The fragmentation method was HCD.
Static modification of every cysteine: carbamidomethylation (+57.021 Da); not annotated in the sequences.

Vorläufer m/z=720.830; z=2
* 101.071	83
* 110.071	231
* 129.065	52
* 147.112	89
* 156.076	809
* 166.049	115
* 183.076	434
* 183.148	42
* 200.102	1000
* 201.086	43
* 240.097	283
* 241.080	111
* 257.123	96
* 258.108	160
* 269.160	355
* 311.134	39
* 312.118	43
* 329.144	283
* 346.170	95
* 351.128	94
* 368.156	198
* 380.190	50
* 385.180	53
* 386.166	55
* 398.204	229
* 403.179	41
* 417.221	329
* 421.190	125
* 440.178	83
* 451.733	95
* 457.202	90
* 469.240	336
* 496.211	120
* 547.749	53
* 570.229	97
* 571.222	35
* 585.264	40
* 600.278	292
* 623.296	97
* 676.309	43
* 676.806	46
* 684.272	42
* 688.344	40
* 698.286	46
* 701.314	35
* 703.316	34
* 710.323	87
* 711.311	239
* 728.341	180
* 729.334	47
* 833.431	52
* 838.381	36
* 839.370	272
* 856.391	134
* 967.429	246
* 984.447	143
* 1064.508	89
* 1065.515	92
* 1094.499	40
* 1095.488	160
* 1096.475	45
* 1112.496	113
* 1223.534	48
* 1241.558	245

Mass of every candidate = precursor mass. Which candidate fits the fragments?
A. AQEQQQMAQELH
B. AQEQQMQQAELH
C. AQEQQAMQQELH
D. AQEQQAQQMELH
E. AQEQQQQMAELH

AQEQQQQMAELH, candidate E. Number of matched b and y ions: 12 for A, 12 for B, 11 for C, 11 for D and 14 for E.

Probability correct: 99%
Ions assigned: 101.07 [imm(Q)], 110.07 [imm(H)], 156.08 [y1+], 183.08 [b2-NH3+], 200.10 [b2+], 201.09 [int(AE)], 240.10 [int(QE-H2O)], 257.12 [int(QQ)], 258.11 [int(QE)], 269.16 [y2+], 311.13 [b3-H2O+], 312.12 [b3-NH3+], 329.14 [b3+], 368.16 [int(QEQ-H2O)], 380.19 [y3-H2O+], 385.18 [int(QQQ)], 386.17 [int(QEQ)], 398.20 [y3+], 440.18 [b4-NH3+], 457.20 [b4+], 469.24 [y4+], 547.75 [y9-H2O++], 585.26 [b5+], 600.28 [y5+], 676.31 [y11-H2O++], 676.81 [y11-NH3++], 710.32 [y6-H2O+], 711.31 [y6-NH3+], 728.34 [y6+], 838.38 [y7-H2O+], 839.37 [y7-NH3+], 856.39 [y7+], 967.43 [y8-NH3+], 984.45 [y8+], 1094.50 [y9-H2O+], 1095.49 [y9-NH3+], 1112.50 [y9+], 1223.53 [y10-H2O+], 1241.56 [y10+]